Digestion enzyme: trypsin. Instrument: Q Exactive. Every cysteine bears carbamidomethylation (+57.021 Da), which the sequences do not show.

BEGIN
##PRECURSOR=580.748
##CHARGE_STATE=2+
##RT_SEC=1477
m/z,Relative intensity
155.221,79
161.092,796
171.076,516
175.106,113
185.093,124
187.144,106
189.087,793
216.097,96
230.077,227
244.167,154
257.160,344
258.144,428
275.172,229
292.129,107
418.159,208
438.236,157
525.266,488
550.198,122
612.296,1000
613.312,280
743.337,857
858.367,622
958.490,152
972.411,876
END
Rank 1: STNDMSSYQK
Chance of being right: 0.99
Chemical formula: C46H73N13O20S
Monoisotopic mass: 1159.4816 Da
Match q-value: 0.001
Observed mass: 1159.481 Da
Identified fragments: 161.092 [a2], 171.076 [b2-H2O], 189.087 [b2], 216.097 [int(TN)], 230.077 [int(ND)], 257.160 [y2-H2O], 258.144 [y2-NH3], 275.172 [y2], 292.129 [int(YQ)], 418.159 [b4], 438.236 [y3], 525.266 [y4], 612.296 [y5], 743.337 [y6], 858.367 [y7], 972.411 [y8]